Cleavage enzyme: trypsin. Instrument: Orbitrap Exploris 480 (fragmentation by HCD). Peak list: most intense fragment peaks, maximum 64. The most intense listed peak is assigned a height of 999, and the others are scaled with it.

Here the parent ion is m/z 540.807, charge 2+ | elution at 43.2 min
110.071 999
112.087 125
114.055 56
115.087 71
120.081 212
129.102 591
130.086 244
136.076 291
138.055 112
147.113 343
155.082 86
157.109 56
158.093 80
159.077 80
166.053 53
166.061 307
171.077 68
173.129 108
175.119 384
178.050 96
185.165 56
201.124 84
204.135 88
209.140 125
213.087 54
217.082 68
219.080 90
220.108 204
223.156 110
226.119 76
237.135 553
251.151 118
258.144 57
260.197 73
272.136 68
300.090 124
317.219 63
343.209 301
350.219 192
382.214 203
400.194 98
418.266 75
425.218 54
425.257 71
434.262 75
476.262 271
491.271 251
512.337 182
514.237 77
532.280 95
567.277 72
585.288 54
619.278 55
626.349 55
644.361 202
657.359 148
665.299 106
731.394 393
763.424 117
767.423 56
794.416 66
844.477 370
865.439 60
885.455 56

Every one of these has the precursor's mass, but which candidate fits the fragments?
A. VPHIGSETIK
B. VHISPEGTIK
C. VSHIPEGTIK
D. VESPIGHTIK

B
b and y ions matched to peaks: 3 for A, 9 for B, 5 for C and 3 for D.

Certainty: 0.99
Labelled peaks:
mz,ion
147.11,y1 +K
260.20,y2 +I
418.27,y4 +GT
644.36,y6 +PE
731.39,y7 +S
844.48,y8 +I
491.27,y9++ +H
237.14,b2 +VH
350.22,b3 +I
129.10,y1-H2O
130.09,y1-NH3
626.35,y6-H2O
209.14,a2
110.07,imm H